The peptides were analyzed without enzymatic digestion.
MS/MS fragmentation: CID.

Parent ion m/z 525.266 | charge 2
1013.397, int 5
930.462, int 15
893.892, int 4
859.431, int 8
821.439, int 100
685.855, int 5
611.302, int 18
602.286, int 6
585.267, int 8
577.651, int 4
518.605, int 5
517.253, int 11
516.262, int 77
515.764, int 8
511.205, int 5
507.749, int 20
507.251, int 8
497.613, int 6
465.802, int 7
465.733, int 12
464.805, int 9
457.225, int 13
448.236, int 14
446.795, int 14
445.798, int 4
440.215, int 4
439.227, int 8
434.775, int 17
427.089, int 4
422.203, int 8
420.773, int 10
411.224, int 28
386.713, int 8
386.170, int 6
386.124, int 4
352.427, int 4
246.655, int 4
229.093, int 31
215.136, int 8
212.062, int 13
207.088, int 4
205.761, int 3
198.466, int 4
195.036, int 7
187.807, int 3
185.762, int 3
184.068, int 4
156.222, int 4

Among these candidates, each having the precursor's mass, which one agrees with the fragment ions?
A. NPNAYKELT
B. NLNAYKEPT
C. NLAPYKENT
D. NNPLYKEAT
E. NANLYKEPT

D, NNPLYKEAT. Matches among the b and y ions: 2 for A, 2 for B, 2 for C, 10 for D and 2 for E.

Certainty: high, 99%
Peak identities:
y4	448.236
y5	611.302
y7	821.439
y7++	411.224
b2	229.093
b4	439.227
b5	602.286
b7	859.431
b8	930.462
b8++	465.733
b2-NH3	212.062
b4-NH3	422.203
b5-NH3	585.267
b8-NH3++	457.225
precursor-H2O++	516.262